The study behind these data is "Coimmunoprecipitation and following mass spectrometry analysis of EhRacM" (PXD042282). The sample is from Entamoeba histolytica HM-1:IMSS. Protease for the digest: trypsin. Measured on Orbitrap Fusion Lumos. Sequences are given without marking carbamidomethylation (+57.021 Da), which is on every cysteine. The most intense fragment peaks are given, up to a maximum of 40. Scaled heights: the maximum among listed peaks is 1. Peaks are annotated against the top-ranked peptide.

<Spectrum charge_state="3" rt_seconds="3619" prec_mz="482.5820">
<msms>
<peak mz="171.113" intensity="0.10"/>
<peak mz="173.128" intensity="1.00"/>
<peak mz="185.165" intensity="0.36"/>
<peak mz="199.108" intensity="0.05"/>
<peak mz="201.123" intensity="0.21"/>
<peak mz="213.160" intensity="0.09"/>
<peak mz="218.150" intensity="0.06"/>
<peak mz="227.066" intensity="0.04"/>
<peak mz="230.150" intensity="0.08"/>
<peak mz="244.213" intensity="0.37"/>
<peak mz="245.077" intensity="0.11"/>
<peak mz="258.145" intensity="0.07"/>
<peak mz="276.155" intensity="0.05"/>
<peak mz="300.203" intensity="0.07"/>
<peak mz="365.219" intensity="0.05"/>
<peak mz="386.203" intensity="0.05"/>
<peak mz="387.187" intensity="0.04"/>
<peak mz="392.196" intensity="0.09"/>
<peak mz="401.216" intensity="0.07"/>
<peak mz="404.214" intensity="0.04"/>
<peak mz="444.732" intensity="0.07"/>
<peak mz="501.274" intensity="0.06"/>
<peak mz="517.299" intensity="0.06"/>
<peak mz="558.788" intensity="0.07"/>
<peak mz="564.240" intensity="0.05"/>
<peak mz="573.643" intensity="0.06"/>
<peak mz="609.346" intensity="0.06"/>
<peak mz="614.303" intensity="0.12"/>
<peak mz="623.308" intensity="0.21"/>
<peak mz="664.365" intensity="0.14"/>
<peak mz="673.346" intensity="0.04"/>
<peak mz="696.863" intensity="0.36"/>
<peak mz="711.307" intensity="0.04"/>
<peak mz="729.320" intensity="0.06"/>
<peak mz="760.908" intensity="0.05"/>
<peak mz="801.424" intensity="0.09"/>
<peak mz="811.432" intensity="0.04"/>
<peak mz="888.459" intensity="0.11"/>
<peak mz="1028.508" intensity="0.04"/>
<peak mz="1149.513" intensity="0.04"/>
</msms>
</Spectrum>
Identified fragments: 173.128 = a2; 201.123 = b2; 227.066 = ED-H2O internal; 245.077 = ED internal; 258.145 = y2-H2O; 276.155 = y2; 386.203 = y3-H2O; 387.187 = y3-NH3; 401.216 = y6++; 404.214 = y3; 444.732 = y7++; 501.274 = y8++; 517.299 = y4; 558.788 = y9++; 614.303 = y10-H2O++; 623.308 = y10++; 664.365 = y5; 801.424 = y6; 888.459 = y7
Call: TVEDLSHFIQEK - 99%
Molecular formula: C64H100N16O22
Bonds covered: 9 of 11
From protein: protein disulfide-isomerase (EHI_071590, C4MB38)
Protein positions: 143-154
Taxon: Entamoeba histolytica